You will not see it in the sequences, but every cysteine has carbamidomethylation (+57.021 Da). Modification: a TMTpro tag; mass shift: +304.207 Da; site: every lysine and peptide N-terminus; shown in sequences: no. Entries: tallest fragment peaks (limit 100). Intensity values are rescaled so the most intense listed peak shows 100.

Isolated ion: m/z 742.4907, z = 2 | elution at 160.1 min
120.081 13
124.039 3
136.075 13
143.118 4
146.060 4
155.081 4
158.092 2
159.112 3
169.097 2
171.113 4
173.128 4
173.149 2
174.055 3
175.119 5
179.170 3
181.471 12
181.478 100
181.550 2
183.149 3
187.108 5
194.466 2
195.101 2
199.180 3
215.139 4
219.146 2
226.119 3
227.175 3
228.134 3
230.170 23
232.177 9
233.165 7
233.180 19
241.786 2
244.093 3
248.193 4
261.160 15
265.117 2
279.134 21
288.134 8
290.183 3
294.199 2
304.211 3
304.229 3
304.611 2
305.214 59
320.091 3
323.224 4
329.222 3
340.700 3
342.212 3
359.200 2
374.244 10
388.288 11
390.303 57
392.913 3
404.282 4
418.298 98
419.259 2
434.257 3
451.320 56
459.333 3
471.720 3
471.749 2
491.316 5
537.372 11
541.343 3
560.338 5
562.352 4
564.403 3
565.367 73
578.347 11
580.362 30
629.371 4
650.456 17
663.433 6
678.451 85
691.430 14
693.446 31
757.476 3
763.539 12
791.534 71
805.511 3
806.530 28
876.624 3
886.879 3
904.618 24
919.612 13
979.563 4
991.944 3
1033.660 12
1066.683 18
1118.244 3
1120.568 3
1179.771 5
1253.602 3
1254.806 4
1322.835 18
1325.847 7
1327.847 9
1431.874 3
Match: IFLILEK
Confidence: 50%
Alternative assignments: IFLLIEK [50%]
Peak labels for the first candidate: 120.081 -> imm F, 199.180 -> internal-LI-CO, 227.175 -> internal-LI, 233.165 -> internal-FL-CO, 261.160 -> internal-FL, 305.214 -> intact tag, 374.244 -> internal-FLI, 390.303 -> a1, 418.298 -> b1, 451.320 -> y1, 537.372 -> a2, 562.352 -> y2-H2O, 565.367 -> b2, 580.362 -> y2, 650.456 -> a3, 678.451 -> b3, 693.446 -> y3, 763.539 -> a4, 791.534 -> b4, 806.530 -> y4, 876.624 -> a5, 904.618 -> b5, 919.612 -> y5, 1033.660 -> b6, 1066.683 -> y6

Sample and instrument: The study's record names Homo sapiens and Mus musculus. Conditions of this sample: run type: fraction series; material: hippocampus; tmt channels: wild type and Crbn knockout mice (4 each); fraction: 14. Proteolysis: trypsin. Run on Orbitrap Eclipse, fragmented with HCD.